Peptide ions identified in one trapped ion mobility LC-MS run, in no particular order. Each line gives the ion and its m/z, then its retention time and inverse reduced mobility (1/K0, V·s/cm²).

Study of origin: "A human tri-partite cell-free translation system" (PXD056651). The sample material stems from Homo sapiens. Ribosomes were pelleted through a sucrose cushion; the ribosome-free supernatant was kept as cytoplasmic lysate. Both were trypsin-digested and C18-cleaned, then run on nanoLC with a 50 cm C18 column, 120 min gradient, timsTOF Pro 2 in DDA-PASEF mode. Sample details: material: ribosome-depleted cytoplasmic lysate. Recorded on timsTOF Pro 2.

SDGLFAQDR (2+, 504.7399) RT 35.8 min; 1/K0 = 0.830
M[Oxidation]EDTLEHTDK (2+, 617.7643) RT 10.6 min; 1/K0 = 0.912
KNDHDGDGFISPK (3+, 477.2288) RT 19.7 min; 1/K0 = 0.780
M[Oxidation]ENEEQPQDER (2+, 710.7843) RT 9.9 min; 1/K0 = 0.932
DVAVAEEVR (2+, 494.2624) RT 35.5 min; 1/K0 = 0.829
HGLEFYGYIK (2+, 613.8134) RT 61.8 min; 1/K0 = 0.956
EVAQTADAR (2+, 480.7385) RT 10.0 min; 1/K0 = 0.809
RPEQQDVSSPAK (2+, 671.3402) RT 10.1 min; 1/K0 = 0.928
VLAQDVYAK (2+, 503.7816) RT 33.3 min; 1/K0 = 0.859
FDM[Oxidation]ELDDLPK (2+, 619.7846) RT 60.3 min; 1/K0 = 0.956
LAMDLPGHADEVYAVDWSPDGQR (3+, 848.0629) RT 84.2 min; 1/K0 = 1.066
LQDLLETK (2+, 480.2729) RT 47.1 min; 1/K0 = 0.802
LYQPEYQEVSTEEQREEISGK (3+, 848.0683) RT 50.4 min; 1/K0 = 1.017
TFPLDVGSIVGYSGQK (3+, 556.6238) RT 93.7 min; 1/K0 = 0.857
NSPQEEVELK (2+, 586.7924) RT 31.7 min; 1/K0 = 0.906
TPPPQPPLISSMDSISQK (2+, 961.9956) RT 78.3 min; 1/K0 = 1.171
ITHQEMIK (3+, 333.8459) RT 14.7 min; 1/K0 = 0.696
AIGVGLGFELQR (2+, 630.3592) RT 81.1 min; 1/K0 = 0.938
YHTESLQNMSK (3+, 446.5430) RT 21.4 min; 1/K0 = 0.708
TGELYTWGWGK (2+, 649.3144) RT 75.5 min; 1/K0 = 0.924
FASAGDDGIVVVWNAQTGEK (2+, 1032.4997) RT 80.9 min; 1/K0 = 1.178
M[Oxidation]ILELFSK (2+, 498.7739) RT 74.9 min; 1/K0 = 0.817
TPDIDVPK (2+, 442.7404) RT 40.5 min; 1/K0 = 0.808
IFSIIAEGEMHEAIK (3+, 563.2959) RT 74.7 min; 1/K0 = 0.877
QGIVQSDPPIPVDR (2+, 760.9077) RT 62.2 min; 1/K0 = 1.017
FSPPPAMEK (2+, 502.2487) RT 39.9 min; 1/K0 = 0.803
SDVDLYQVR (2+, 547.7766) RT 46.1 min; 1/K0 = 0.868
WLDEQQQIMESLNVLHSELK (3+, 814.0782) RT 104.0 min; 1/K0 = 1.063
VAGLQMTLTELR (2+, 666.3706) RT 80.4 min; 1/K0 = 0.964
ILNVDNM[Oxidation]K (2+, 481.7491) RT 25.8 min; 1/K0 = 0.808
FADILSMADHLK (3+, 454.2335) RT 83.2 min; 1/K0 = 0.786
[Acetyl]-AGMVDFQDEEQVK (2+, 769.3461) RT 75.1 min; 1/K0 = 1.042
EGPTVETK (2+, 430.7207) RT 13.0 min; 1/K0 = 0.753
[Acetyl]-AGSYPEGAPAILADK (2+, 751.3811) RT 78.9 min; 1/K0 = 1.017
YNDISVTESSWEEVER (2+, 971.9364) RT 69.1 min; 1/K0 = 1.118
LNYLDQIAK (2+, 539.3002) RT 60.8 min; 1/K0 = 0.875
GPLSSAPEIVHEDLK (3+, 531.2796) RT 61.0 min; 1/K0 = 0.832
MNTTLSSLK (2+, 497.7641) RT 39.2 min; 1/K0 = 0.848
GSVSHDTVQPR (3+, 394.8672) RT 10.3 min; 1/K0 = 0.709
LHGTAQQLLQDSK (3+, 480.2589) RT 33.7 min; 1/K0 = 0.733
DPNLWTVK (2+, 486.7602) RT 59.5 min; 1/K0 = 0.805
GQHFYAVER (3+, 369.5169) RT 23.6 min; 1/K0 = 0.698
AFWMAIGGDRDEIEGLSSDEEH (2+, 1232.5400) RT 86.3 min; 1/K0 = 1.315
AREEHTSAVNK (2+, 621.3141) RT 6.6 min; 1/K0 = 0.877
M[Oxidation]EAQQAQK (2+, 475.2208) RT 2.8 min; 1/K0 = 0.778
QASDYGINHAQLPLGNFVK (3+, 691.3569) RT 77.7 min; 1/K0 = 0.951
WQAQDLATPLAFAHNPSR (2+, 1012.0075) RT 77.9 min; 1/K0 = 1.174
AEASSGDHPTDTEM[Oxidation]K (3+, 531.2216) RT 8.9 min; 1/K0 = 0.806
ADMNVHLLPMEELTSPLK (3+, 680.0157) RT 93.6 min; 1/K0 = 0.887
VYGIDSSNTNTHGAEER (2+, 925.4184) RT 26.2 min; 1/K0 = 1.095
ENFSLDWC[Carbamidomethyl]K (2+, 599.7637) RT 67.2 min; 1/K0 = 0.889
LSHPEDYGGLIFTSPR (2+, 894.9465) RT 68.9 min; 1/K0 = 1.095
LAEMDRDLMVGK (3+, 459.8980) RT 49.4 min; 1/K0 = 0.740
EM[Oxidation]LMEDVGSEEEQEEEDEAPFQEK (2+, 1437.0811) RT 68.4 min; 1/K0 = 1.317
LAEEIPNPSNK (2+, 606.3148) RT 39.7 min; 1/K0 = 0.882